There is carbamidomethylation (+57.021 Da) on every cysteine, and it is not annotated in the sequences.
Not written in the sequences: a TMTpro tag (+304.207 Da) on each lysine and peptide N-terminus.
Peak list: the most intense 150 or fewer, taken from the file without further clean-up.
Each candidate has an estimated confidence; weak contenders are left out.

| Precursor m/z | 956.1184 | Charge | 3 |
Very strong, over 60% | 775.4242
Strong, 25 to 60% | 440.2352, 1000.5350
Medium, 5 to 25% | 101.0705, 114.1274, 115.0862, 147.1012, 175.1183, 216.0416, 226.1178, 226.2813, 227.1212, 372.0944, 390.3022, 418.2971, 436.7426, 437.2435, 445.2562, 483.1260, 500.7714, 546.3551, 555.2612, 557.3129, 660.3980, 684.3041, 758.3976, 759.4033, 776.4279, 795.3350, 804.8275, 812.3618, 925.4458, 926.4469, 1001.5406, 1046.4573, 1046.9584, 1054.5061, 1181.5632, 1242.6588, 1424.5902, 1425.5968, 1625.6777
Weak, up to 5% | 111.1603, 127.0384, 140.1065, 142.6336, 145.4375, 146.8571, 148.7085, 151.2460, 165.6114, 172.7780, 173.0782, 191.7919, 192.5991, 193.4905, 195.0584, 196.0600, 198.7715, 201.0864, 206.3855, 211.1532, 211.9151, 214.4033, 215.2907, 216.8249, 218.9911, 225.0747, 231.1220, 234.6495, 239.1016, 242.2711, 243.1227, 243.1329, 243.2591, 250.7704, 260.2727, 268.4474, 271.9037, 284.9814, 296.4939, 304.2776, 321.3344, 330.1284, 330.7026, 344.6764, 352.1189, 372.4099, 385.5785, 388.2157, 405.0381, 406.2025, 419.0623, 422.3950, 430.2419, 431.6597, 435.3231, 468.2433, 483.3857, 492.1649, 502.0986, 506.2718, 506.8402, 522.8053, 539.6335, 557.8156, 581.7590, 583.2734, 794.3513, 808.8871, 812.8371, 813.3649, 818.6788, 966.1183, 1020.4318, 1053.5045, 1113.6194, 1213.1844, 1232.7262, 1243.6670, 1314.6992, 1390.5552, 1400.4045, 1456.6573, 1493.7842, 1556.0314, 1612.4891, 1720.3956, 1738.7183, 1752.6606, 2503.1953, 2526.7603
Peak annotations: 175.1183 y1, 440.2352 y3, 555.2612 y4, 684.3041 y5, 812.3618 y6, 925.4458 y7, 1053.5045 y8, 1181.5632 y9, 1424.5902 y10, 812.8371 y12++, 1046.4573 y16++, 418.2971 b1, 546.3551 b2, 660.3980 b3, 775.4242 b4, 1000.5350 b6, 1113.6194 b7, 1242.6588 b8, 794.3513 y6-H2O, 795.3350 y6-NH3, 758.3976 b4-NH3, 390.3022 a1, 201.0864 EA internal, 226.1178 PQ internal, 243.1329 LE internal, 330.1284 EAE internal, 372.0944 Y[Phospho]Q internal, 468.2433 PQLE internal, 101.0705 imm(Q), 216.0416 imm(Y(ph)), 227.1212 PQ internal iso1, 759.4033 b4-NH3 iso1, 776.4279 b4 iso1, 813.3649 y6 iso1, 926.4469 y7 iso1, 1001.5406 b6 iso1, 1046.9584 y16++ iso1, 1243.6670 b8 iso1, 1425.5968 y10 iso1
Leading candidate: LQNDPQLEAEY[Phospho]QQLQEDHQR (99%)
Modified residues: phosphorylation on Y11; Precursor error: +2.7 ppm; Bond coverage: 16 of 19; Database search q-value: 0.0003; Taxon: Homo sapiens; Measured neutral mass: 2865.333 Da; Order taken from the database: P5-Q6, A9-E10, H18-Q19

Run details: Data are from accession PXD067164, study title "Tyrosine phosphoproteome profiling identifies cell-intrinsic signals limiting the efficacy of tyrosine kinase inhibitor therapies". The sample derives from Homo sapiens. Urea lysis, reduction/alkylation, trypsin digestion, C18 desalting, TMTpro labelling and pooling, anti-phosphotyrosine (4G10, PT-66) immunoprecipitation plus Fe-NTA enrichment; 140-min C18 nanoLC gradient, DDA on Orbitrap Exploris 480. The proteins were cleaved with trypsin. The instrument was Orbitrap Exploris 480, and the fragmentation method was HCD.